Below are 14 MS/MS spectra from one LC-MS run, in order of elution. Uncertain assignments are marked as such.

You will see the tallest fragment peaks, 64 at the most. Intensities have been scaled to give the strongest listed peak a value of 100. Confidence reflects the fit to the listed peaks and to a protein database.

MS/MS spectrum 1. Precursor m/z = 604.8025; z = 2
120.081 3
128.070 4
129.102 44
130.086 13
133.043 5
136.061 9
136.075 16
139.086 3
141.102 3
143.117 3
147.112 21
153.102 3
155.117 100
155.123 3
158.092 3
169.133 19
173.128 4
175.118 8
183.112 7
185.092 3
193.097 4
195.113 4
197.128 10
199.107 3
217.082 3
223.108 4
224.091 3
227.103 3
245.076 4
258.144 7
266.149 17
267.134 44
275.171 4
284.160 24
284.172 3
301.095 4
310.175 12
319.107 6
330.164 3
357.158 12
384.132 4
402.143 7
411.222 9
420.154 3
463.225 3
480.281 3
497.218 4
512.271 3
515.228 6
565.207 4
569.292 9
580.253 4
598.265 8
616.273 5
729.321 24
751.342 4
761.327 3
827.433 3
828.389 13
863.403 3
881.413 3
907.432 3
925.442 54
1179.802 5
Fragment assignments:
- a1, 128.070
- y1-H2O, 129.102
- y1-NH3, 130.086
- immonium C(cam), 133.043
- immonium Y, 136.075
- y1, 147.112
- int PV-CO, 169.133
- int PV, 197.128
- b2-H2O, 266.149
- b2-NH3, 267.134
- b2, 284.160
- int C(cam)GT-H2O, 301.095
- y2, 310.175
- int C(cam)GT, 319.107
- int PVC(cam), 357.158
- y3, 411.222
- int C(cam)GTT, 420.154
- y8^2, 463.225
- b4, 480.281
- y4, 512.271
- int PVC(cam)GT, 515.228
- y5, 569.292
- int PVC(cam)GTT, 616.273
- y6, 729.321
- y7, 828.389
- b8-H2O, 881.413
- y8-H2O, 907.432
- y8, 925.442
First choice: (+26)-EKPVC(cam)GTTYK, 85%
Mods: an acetaldehyde adduct on the N-terminus and carbamidomethylation on C5
Cleavages seen: 8 of 9
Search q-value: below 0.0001
Order not shown by the fragments: E1-K2

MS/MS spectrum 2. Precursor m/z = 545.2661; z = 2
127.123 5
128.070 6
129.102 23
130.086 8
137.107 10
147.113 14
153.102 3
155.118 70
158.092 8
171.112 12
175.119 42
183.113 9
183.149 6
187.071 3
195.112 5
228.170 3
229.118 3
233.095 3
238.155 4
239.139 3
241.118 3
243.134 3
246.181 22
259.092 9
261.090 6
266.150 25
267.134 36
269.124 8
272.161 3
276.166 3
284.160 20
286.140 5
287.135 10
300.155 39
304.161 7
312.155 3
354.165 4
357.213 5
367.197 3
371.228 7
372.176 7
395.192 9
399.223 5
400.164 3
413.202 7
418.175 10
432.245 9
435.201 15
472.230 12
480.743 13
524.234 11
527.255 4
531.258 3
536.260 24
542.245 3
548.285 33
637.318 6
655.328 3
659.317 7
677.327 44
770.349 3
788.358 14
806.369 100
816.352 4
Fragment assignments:
- a1, 128.070
- y1-NH3, 158.092
- y1, 175.119
- int ME-CO, 233.095
- int EL, 243.134
- int EE, 259.092
- int ME, 261.090
- b2-H2O, 266.150
- b2-NH3, 267.134
- b2, 284.160
- y2-NH3, 287.135
- y2, 304.161
- int EEL-H2O, 354.165
- int EEL, 372.176
- b3-H2O, 395.192
- b3, 413.202
- y3-NH3, 418.175
- y3, 435.201
- b4-H2O, 524.234
- y4-NH3, 531.258
- p-H2O^2, 536.260
- b4, 542.245
- y4, 548.285
- b5-H2O, 637.318
- b5, 655.328
- y5-H2O, 659.317
- y5, 677.327
- y6-H2O, 788.358
- y6, 806.369
First choice: (+26)-EKEELMER, 65%

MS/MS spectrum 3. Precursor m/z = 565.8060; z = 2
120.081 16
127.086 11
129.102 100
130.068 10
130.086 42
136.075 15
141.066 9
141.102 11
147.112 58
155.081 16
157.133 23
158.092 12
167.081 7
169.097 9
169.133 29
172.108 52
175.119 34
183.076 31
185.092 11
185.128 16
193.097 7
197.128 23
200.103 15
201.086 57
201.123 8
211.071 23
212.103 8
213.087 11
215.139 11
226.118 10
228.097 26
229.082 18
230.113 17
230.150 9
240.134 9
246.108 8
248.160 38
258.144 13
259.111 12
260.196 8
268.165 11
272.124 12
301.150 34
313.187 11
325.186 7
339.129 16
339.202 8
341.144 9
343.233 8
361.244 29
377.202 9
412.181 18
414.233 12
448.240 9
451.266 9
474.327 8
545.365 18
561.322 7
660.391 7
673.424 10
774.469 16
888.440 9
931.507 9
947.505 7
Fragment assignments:
- y1-H2O, 129.102
- y1-NH3, 130.086
- y1, 147.112
- a2, 201.086
- b2-H2O, 211.071
- b2, 229.082
- y2-H2O, 230.150
- y2, 248.160
- int TQA, 301.150
- int QAI, 313.187
- b3-H2O, 339.129
- y3-H2O, 343.233
- y3, 361.244
- int TQAI, 414.233
- y4, 474.327
- y5, 545.365
- y6, 673.424
- y7, 774.469
First choice: (+26)-DSQTQAILTK, 85%
Mods: an acetaldehyde adduct on the N-terminus
Cleavages seen: 8 of 9
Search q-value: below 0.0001
Order not shown by the fragments: D1-S2

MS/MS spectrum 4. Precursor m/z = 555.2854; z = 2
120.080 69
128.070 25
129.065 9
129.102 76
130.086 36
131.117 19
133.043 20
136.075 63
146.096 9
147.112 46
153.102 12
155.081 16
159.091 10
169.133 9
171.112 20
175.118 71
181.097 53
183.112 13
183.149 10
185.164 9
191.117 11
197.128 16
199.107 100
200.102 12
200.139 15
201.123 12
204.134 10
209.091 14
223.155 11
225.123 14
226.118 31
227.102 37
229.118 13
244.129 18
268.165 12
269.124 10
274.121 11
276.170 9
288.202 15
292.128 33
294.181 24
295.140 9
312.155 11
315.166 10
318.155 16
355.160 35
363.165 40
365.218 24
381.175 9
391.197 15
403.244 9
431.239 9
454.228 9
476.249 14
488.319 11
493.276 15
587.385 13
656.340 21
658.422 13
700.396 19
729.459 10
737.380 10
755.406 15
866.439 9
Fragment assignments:
- immonium F, 120.080
- a1, 128.070
- y1-H2O, 129.102
- y1-NH3, 130.086
- immonium Y, 136.075
- y1, 147.112
- a2, 199.107
- int AQ, 200.102
- b2-H2O, 209.091
- b2, 227.102
- y2-H2O, 276.170
- int YQ, 292.128
- y2, 294.181
- b3, 355.160
- int YQA, 363.165
- y3, 365.218
- int QVY, 391.197
- b4, 454.228
- y4-NH3, 476.249
- y4, 493.276
- y5, 656.340
- y6, 755.406
- y7-NH3, 866.439
First choice: (+26)-EAQVYQAFK, 90%
Mods: an acetaldehyde adduct on the N-terminus
Cleavages seen: 7 of 8
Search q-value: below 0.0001
Order not shown by the fragments: E1-A2

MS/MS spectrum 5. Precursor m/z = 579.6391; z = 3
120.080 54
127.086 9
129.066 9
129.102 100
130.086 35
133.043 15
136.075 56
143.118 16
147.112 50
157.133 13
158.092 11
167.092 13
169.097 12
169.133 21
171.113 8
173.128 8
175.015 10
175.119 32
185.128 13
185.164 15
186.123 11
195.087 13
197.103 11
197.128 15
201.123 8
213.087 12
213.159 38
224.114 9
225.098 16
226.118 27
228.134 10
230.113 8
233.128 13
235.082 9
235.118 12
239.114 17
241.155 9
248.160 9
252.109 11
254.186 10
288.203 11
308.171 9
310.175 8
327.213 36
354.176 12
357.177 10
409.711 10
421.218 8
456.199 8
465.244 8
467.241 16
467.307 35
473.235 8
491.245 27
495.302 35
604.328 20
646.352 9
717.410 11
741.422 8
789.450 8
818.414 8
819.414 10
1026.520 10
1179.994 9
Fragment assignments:
- y1-H2O, 129.102
- y1-NH3, 130.086
- y1, 147.112
- a2, 213.159
- b4^2, 233.128
- b2, 241.155
- y2, 248.160
- b3-H2O, 310.175
- int PQQ, 354.176
- int LDQ, 357.177
- b7^2, 409.711
- b4, 465.244
- y4-H2O, 473.235
- y4, 491.245
- y5, 604.328
- y6, 717.410
- b7, 818.414
First choice: (+26)-TLSHPQQMALLDQTK, 85%
Mods: an acetaldehyde adduct on the N-terminus
Cleavages seen: 8 of 14
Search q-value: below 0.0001
Order not shown by the fragments: T1-L2, S3-H4, P5-Q7, M8-A9, D12-Q13

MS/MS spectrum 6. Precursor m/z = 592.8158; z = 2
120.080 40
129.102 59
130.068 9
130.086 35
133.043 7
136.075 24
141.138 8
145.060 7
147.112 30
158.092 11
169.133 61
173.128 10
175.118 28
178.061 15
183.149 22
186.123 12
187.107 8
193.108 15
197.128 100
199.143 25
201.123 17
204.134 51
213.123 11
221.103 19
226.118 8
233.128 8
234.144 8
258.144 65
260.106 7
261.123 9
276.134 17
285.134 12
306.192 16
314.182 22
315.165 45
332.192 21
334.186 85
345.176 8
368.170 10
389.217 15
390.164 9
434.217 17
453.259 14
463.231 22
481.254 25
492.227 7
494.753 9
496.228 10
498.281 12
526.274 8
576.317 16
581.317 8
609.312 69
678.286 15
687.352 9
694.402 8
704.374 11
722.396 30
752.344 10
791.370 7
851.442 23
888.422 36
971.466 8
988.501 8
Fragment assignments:
- immonium F, 120.080
- y1-H2O, 129.102
- y1-NH3, 130.086
- y1, 147.112
- a2, 169.133
- y2-H2O, 186.123
- y2-NH3, 187.107
- b2, 197.128
- y2, 204.134
- int MQ, 260.106
- int FQ, 276.134
- int HF, 285.134
- a3, 306.192
- y3-H2O, 314.182
- y3-NH3, 315.165
- y3, 332.192
- b3, 334.186
- int FQL, 389.217
- a4, 453.259
- y4, 463.231
- b4, 481.254
- y8^2, 494.753
- int HFQL, 526.274
- y5, 576.317
- a5, 581.317
- b5, 609.312
- y6-NH3, 687.352
- a6, 694.402
- y6, 704.374
- b6, 722.396
- y7, 851.442
- y8-NH3, 971.466
- y8, 988.501
First choice: (+26)-IGHFQLMQGK, 90%
Mods: an acetaldehyde adduct on the N-terminus
Cleavages seen: 8 of 9
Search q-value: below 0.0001
Order not shown by the fragments: I1-G2

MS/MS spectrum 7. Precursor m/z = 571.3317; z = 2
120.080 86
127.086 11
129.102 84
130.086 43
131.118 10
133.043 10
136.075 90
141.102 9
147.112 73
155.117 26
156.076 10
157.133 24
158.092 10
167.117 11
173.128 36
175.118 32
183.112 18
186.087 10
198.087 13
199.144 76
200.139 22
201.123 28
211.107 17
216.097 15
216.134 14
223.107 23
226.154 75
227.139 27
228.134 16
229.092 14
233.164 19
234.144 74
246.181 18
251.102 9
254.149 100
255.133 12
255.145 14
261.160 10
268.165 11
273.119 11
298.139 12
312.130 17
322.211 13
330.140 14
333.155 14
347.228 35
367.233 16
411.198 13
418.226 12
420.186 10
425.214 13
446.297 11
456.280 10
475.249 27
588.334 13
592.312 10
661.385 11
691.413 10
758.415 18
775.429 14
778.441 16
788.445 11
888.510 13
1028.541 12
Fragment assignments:
- y1-H2O, 129.102
- y1-NH3, 130.086
- y1, 147.112
- y2-H2O, 216.134
- a2, 226.154
- y2, 234.144
- b2, 254.149
- int NNT-H2O, 312.130
- int NNT, 330.140
- y3, 347.228
- b3, 367.233
- y4, 446.297
- y6, 661.385
- y7, 775.429
- y8, 888.510
First choice: (+26)-LNLNNTVLSK, 90%
Mods: an acetaldehyde adduct on the N-terminus
Cleavages seen: 7 of 9
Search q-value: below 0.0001
Order not shown by the fragments: L1-N2, N5-T6

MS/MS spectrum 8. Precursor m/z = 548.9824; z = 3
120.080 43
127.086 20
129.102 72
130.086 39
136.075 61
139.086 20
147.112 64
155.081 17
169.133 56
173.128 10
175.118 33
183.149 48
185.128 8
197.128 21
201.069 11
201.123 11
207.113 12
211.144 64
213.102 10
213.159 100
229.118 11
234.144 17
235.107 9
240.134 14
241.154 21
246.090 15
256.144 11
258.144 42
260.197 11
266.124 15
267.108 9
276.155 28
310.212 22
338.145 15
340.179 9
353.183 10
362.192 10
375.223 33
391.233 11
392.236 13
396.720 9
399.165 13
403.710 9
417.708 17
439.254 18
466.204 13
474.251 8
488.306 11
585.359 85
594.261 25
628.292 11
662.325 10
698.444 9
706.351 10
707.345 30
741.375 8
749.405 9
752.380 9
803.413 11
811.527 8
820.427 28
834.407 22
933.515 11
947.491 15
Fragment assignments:
- y1-H2O, 129.102
- y1-NH3, 130.086
- y1, 147.112
- a2, 213.159
- b2, 241.154
- y2-H2O, 258.144
- y2, 276.155
- int PLV, 310.212
- int AEH, 338.145
- y3, 375.223
- b7^2, 417.708
- int PLVE, 439.254
- int AEHQ, 466.204
- b8^2, 474.251
- y4, 488.306
- y5, 585.359
- y6, 698.444
- b6, 706.351
- y7, 811.527
- b7, 834.407
- b8, 947.491
First choice: (+26)-TLAEHQQLIPLVEK, 85%
Mods: an acetaldehyde adduct on the N-terminus
Cleavages seen: 9 of 13
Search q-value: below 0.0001
Order not shown by the fragments: T1-L2, A3-Q6

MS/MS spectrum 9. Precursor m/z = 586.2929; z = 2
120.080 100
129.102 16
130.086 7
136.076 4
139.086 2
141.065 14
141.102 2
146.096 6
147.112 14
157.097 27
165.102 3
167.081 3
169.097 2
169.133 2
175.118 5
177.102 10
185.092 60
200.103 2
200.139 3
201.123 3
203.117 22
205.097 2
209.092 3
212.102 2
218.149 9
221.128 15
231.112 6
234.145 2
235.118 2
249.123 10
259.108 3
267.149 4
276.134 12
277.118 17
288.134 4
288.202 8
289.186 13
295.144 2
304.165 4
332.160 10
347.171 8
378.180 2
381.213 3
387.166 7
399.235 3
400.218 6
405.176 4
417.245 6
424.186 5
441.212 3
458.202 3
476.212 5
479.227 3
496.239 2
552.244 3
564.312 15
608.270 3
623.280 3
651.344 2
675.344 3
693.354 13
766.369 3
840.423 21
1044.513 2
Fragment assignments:
- immonium F, 120.080
- y1-H2O, 129.102
- y1-NH3, 130.086
- y1, 147.112
- a2, 157.097
- b2-H2O, 167.081
- int GF-CO, 177.102
- b2, 185.092
- int QA, 200.103
- y2-H2O, 200.139
- y2-NH3, 201.123
- int GF, 205.097
- y2, 218.149
- int FE-CO, 249.123
- int FE-H2O, 259.108
- int FF-CO, 267.149
- int FQ, 276.134
- int FE, 277.118
- y3, 289.186
- int FF, 295.144
- a3, 304.165
- b3, 332.160
- int FQA, 347.171
- int EFQ-H2O, 387.166
- y4-H2O, 399.235
- y4-NH3, 400.218
- int EFQ, 405.176
- y4, 417.245
- int FFE, 424.186
- int EFQA, 476.212
- b4, 479.227
- int FEFQ, 552.244
- y5, 564.312
- b5, 608.270
- y6-H2O, 675.344
- y6, 693.354
- y7, 840.423
- y9, 1044.513
First choice: (+26)-TGFFEFQAAK, 90%
Mods: an acetaldehyde adduct on the N-terminus
Cleavages seen: 9 of 9
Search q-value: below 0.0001
Order not shown by the fragments: none

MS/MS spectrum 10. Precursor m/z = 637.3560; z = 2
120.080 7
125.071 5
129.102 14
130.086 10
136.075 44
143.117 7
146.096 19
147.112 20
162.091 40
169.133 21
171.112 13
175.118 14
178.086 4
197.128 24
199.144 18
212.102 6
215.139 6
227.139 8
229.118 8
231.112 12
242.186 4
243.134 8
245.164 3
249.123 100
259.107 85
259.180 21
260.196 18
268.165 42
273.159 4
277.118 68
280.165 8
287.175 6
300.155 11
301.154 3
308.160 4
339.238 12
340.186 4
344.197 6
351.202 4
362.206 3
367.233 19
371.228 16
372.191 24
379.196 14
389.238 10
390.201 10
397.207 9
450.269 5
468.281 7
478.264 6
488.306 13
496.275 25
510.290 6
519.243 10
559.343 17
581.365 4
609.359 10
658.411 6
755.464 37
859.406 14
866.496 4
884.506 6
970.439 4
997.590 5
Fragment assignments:
- y1-H2O, 129.102
- y1-NH3, 130.086
- immonium Y, 136.075
- int VA-CO, 143.117
- y1, 147.112
- a1, 162.091
- int PV-CO, 169.133
- int VA, 171.112
- int PV, 197.128
- int LE-CO, 215.139
- int VE, 229.118
- y2-H2O, 242.186
- int LE, 243.134
- a2, 249.123
- b2-H2O, 259.107
- y2, 260.196
- int PVA, 268.165
- b2, 277.118
- int AVE, 300.155
- int LEP, 340.186
- a3, 362.206
- int PVAV, 367.233
- y3-H2O, 371.228
- b3-H2O, 372.191
- y3, 389.238
- b3, 390.201
- int EPVA, 397.207
- y4, 488.306
- int PVAVE, 496.275
- b4, 519.243
- y5, 559.343
- int PVAVEL, 609.359
- y6, 658.411
- y7, 755.464
- y8-H2O, 866.496
- y8, 884.506
- y9, 997.590
First choice: (+26)-YSLEPVAVELK, 85%
Mods: an acetaldehyde adduct on the N-terminus
Cleavages seen: 9 of 10
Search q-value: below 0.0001
Order not shown by the fragments: Y1-S2

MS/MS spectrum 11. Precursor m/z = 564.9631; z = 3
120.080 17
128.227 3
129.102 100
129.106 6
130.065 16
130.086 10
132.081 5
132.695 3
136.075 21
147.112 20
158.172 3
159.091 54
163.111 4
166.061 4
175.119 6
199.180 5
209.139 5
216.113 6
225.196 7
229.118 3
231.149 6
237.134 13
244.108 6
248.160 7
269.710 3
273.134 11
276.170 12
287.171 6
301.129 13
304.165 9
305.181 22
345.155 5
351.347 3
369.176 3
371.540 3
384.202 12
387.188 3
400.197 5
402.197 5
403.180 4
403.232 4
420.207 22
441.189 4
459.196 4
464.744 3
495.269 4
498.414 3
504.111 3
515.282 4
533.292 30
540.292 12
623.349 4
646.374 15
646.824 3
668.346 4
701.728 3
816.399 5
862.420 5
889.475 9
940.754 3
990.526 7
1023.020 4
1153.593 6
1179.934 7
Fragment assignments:
- immonium F, 120.080
- a1, 129.102
- y1-NH3, 130.086
- immonium Y, 136.075
- y1, 147.112
- immonium W, 159.091
- int VH-CO, 209.139
- int GW-CO, 216.113
- int LD, 229.118
- int VH, 237.134
- int GW, 244.108
- y2, 248.160
- int HY-CO, 273.134
- a2, 276.170
- y3-H2O, 287.171
- int HY, 301.129
- b2, 304.165
- y3, 305.181
- int TGW, 345.155
- int FVH, 384.202
- int LDGT, 387.188
- int VHY, 400.197
- y4-H2O, 402.197
- y4-NH3, 403.180
- b3, 403.232
- y4, 420.207
- int HYTG, 459.196
- y5-H2O, 515.282
- y5, 533.292
- b4, 540.292
- y6, 646.374
- y8, 889.475
- y9, 990.526
- y10, 1153.593
First choice: (cam)-VFVHYTGWLLDGTK, 70%

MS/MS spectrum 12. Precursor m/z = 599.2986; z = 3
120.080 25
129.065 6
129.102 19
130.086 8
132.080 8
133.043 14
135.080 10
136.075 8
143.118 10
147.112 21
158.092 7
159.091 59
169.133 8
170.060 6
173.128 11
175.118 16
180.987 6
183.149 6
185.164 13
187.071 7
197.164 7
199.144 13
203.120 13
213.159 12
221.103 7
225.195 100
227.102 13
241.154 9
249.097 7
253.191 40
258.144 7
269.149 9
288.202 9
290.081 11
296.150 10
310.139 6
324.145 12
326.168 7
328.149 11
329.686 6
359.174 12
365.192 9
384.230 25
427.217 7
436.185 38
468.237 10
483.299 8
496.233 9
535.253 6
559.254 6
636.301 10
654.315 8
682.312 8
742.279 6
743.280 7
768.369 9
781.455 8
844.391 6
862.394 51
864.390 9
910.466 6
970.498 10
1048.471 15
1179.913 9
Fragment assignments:
- y1-H2O, 129.102
- y1-NH3, 130.086
- immonium C(cam), 133.043
- y1, 147.112
- immonium W, 159.091
- a2, 225.195
- int PE, 227.102
- b2, 253.191
- y2-H2O, 258.144
- int C(cam)E, 290.081
- int HW-CO, 296.150
- y5-NH3^2, 310.139
- int HW, 324.145
- int PET, 328.149
- int MVQ, 359.174
- int VQH, 365.192
- b3, 384.230
- int PETV, 427.217
- y3, 436.185
- b4, 483.299
- int MVQH, 496.233
- y4, 535.253
- y5, 636.301
- y7-H2O, 844.391
- y7, 862.394
- y8, 1048.471
First choice: (+26)-LIMVQHWPETVC(cam)EK, 85%
Mods: an acetaldehyde adduct on the N-terminus and carbamidomethylation on C12
Cleavages seen: 9 of 13
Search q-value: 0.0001
Order not shown by the fragments: L1-I2, Q5-H6, P8-E9, C12-E13

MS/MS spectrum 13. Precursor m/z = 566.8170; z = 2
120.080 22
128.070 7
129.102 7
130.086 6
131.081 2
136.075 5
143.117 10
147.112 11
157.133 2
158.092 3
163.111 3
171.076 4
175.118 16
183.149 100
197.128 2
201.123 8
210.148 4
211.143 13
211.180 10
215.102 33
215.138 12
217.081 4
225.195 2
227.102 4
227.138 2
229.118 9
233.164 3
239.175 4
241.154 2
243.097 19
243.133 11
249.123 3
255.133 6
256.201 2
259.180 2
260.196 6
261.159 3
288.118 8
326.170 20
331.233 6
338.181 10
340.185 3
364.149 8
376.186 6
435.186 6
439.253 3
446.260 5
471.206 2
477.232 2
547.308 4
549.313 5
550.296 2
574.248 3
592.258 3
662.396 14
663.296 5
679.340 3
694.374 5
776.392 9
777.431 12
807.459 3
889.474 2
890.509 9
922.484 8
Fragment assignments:
- immonium F, 120.080
- y1-H2O, 129.102
- y1-NH3, 130.086
- y1, 147.112
- a2, 183.149
- b2, 211.143
- y2, 260.196
- int TDA, 288.118
- b3, 326.170
- y3, 331.233
- int FTD, 364.149
- int DLF, 376.186
- int FTDA, 435.186
- b4, 439.253
- y4, 446.260
- int DLFT, 477.232
- y5, 547.308
- y6, 694.374
- y7, 807.459
- y8, 922.484
First choice: (+26)-AIDLFTDAIK, 85%
Mods: an acetaldehyde adduct on the N-terminus
Cleavages seen: 8 of 9
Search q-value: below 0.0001
Order not shown by the fragments: A1-I2

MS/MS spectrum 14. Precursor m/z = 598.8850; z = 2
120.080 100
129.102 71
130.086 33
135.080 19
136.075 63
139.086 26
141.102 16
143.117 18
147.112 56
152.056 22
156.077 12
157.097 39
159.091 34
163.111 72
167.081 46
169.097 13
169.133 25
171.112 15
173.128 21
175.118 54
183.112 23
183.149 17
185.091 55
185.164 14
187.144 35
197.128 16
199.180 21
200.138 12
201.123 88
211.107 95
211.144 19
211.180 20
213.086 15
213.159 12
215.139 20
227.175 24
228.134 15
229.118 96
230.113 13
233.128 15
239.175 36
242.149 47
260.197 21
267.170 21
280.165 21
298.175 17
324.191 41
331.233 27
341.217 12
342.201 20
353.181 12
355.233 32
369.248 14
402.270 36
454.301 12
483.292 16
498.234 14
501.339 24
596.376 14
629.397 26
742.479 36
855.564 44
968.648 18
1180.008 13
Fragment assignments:
- y1-H2O, 129.102
- y1-NH3, 130.086
- y1, 147.112
- a2, 201.123
- b2-H2O, 211.107
- b2, 229.118
- int VAA, 242.149
- y2, 260.197
- b3-H2O, 324.191
- y3, 331.233
- int LQV, 341.217
- b3, 342.201
- int LLQ, 355.233
- y4, 402.270
- int LLQV, 454.301
- y5, 501.339
- y6, 629.397
- y7, 742.479
- y8, 855.564
- y9, 968.648
First choice: (+26)-TTILLQVAALK, 80%

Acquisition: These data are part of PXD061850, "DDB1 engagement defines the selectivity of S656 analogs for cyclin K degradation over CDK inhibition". The analysed material came from Homo sapiens. Experimental condition: strain: OCI-AML5; material: cells. The proteins had been digested by trypsin. The measurements used Q Exactive HF as the mass spectrometer and HCD for fragmentation.